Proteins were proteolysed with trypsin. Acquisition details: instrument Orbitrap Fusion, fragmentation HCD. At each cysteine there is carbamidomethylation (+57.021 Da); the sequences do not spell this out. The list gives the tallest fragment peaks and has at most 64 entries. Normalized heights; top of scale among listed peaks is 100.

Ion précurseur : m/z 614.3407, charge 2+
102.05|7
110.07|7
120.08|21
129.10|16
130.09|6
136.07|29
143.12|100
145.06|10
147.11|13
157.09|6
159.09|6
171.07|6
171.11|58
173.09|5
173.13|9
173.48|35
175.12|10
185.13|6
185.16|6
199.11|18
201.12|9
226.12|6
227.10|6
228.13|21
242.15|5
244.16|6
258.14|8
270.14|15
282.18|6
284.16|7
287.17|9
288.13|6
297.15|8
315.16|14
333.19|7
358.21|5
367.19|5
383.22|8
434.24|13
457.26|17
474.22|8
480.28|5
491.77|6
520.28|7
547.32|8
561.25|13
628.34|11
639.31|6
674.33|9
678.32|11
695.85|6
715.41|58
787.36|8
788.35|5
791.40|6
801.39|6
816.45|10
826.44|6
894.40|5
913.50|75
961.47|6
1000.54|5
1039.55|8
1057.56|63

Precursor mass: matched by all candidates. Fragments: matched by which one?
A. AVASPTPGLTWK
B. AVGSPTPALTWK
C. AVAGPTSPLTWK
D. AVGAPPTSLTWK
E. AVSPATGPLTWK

B, peptide AVGSPTPALTWK. Number of matched b and y ions: 7 for A, 14 for B, 7 for C, 8 for D and 7 for E.

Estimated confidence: 0.99
Annotation: 129.10 -> y1-H2O, 130.09 -> y1-NH3, 143.12 -> a2, 145.06 -> int(GS), 147.11 -> y1, 157.09 -> int(VG), 159.09 -> imm W, 171.11 -> b2, 185.13 -> int(AL), 199.11 -> int(PT), 228.13 -> b3, 270.14 -> int(TPA), 287.17 -> a4, 288.13 -> int(TW), 297.15 -> b4-H2O, 315.16 -> b4, 333.19 -> y2, 358.21 -> y6^2+, 367.19 -> int(PTPA), 383.22 -> int(TPAL), 434.24 -> y3, 457.26 -> y8^2+, 480.28 -> int(PTPAL), 491.77 -> y9-H2O^2+, 520.28 -> y10-H2O^2+, 547.32 -> y4, 715.41 -> y6, 816.45 -> y7, 913.50 -> y8, 1000.54 -> y9, 1039.55 -> y10-H2O, 1057.56 -> y10